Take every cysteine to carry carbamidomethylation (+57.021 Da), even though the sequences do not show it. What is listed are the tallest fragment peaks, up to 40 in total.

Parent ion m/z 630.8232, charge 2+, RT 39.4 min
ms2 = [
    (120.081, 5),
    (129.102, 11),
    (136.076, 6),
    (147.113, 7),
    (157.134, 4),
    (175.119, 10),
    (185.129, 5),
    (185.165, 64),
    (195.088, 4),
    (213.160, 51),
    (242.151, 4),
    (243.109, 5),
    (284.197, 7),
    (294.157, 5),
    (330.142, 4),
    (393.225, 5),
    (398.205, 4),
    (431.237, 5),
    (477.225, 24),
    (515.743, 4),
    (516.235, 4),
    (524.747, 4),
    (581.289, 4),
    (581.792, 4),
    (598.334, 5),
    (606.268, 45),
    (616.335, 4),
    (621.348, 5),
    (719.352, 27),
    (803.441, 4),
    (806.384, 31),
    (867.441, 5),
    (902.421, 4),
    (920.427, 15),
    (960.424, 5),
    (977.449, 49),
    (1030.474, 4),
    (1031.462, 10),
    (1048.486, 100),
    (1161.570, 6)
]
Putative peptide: VLAGNSIEGNMR - 0.99
Modified residues: none | Monoisotopic mass: 1259.6292 Da | Precursor mass error: +2.1 ppm | Share of listed intensity explained: 87% | Backbone bonds with an ion: 9 of 11 | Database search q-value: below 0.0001 | From protein: Zinc finger CCCH type, antiviral 1 (Zc3hav1, G3HH79) | Protein positions: 929-940 | Protein's organism: Cricetulus griseus
Annotation:
LA-CO internal	157.134
y1	175.119
LA internal	185.129
a2	185.165
b2	213.160
LAG internal	242.151
AGN internal	243.109
b3	284.197
AGNS internal	330.142
y4	477.225
y10-H2O^2+	515.743
y10-NH3^2+	516.235
y10^2+	524.747
y11^2+	581.289
y11^2+ isotope	581.792
y5	606.268
y6	719.352
y7	806.384
y8-H2O	902.421
y8	920.427
y9-NH3	960.424
y9	977.449
y10-H2O	1030.474
y10-NH3	1031.462
y10	1048.486
y11	1161.570

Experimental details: Sample origin: Cricetulus griseus. The sample: strain: CHO-K1GS (non-antibody producing); material: cell pellet; medium: CD FortiCHO with 4 mM L-glutamine; treatment: cycloheximide before harvest; dose: 100 µg/ml for 5 min; time: 96 h (exponential phase). Digestion: trypsin. Mass spectrometer Orbitrap Eclipse, fragmentation HCD.